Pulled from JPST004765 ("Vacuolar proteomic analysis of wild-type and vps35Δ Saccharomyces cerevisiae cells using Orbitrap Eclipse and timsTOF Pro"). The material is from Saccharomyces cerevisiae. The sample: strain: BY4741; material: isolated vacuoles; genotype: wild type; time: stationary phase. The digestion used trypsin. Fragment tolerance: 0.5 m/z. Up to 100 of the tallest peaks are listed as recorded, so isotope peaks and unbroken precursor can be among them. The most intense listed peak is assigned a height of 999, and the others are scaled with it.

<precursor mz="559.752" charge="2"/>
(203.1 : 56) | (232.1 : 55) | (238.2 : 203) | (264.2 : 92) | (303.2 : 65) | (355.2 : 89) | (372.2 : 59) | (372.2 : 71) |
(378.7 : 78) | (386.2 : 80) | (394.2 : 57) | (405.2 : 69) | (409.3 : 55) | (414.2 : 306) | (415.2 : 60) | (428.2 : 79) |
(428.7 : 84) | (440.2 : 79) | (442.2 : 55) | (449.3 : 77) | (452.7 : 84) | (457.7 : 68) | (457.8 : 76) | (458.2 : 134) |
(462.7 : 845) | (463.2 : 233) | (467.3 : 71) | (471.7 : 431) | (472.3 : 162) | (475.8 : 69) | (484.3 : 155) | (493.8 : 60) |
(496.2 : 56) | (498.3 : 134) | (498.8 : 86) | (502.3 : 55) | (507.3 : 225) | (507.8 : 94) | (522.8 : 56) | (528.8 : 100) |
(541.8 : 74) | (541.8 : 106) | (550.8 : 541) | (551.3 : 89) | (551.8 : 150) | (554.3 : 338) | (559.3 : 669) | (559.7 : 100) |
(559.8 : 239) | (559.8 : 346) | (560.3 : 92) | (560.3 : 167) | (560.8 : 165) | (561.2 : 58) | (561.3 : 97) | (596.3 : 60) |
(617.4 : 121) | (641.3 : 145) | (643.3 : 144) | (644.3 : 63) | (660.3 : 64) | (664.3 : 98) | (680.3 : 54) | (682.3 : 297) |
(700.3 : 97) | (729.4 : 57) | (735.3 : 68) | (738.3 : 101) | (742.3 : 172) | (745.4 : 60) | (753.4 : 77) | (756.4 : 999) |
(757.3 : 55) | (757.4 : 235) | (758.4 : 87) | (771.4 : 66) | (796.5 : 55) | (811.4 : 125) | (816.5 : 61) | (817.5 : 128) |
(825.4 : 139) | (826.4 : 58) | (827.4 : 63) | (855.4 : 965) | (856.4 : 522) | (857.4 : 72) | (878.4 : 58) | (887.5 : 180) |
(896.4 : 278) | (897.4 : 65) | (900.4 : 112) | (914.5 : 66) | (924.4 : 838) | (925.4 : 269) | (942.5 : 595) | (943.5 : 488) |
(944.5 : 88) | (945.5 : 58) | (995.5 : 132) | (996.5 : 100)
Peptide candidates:
  LESHSSDVSAS, probability 0.99
Modified residues: none
Formula: C44H71N13O21
Theoretical neutral mass: 1117.4887 Da
Backbone bonds with an ion: 6 of 10
Source protein: Uncharacterized protein YKL063C (YKL063C, P35725)
Interpreted peaks: y3 = 264.2, b4-H2O = 449.3, b4 = 467.3, b9++ = 471.7, prec-H2O++ = 550.8, b5 = 554.3, b6 = 641.3, b7-H2O = 738.3, b7 = 756.4, b7 iso1 = 757.3, y8-H2O = 771.4, a8 = 827.4, b8 = 855.4, b8 iso1 = 856.4, a9 = 914.5, b9-H2O = 924.4, b9-H2O iso1 = 925.4, b9 = 942.5, b10-H2O = 995.5, b10-H2O iso1 = 996.5